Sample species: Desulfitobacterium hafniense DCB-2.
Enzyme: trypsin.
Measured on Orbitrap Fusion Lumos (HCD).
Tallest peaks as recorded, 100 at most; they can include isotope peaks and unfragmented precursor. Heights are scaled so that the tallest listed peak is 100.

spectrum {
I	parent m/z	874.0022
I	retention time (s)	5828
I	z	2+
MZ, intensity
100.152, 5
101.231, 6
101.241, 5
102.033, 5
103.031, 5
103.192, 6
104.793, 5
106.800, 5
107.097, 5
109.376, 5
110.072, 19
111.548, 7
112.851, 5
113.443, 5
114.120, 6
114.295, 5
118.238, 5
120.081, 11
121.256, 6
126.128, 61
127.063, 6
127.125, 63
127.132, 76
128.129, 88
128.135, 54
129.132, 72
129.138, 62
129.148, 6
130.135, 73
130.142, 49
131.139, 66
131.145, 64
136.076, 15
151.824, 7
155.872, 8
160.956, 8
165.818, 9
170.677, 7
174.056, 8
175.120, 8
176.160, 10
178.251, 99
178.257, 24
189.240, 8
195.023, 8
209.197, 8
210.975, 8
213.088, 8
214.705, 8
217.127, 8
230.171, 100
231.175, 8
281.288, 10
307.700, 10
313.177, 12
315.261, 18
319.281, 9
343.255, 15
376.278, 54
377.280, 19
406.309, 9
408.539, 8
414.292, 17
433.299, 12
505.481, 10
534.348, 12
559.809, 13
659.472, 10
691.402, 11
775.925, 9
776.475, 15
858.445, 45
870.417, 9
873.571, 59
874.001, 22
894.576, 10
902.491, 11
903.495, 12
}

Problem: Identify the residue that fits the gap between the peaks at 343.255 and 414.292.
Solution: The distance between the peaks is 71.037, which fits the residue mass of alanine (A), 71.037.

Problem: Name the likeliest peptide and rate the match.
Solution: [TMT6plex]-LAEAEDIIETGK[TMT6plex]
Estimated confidence: secure, 99%

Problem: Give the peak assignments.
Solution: whole tag = 230.171 | tag reporter = 128.129 | tag reporter = 127.132 | tag reporter = 130.135 | tag reporter = 129.132 | tag reporter = 131.139 | tag reporter = 131.145 | tag reporter = 127.125 | tag reporter = 129.138 | tag reporter = 126.128 | tag reporter = 128.135 | y(1) = 376.278 | tag reporter = 130.142 | b(6) = 858.445 | precursor^2 = 874.001 | y(1) iso1 = 377.280 | a(1) = 315.261 | b(2) = 414.292 | b(1) = 343.255 | y(5) = 776.475 | y(3) = 534.348 | y(2) = 433.299 | whole tag iso1 = 231.175

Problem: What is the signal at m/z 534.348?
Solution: The peak at m/z 534.348 is assigned to y(3), which represents the last 3 residues (TGK), charge 1+.

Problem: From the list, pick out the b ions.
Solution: b1, b2 and b6.

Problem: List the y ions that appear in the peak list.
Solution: y1, y2, y3 and y5.

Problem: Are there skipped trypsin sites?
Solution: No.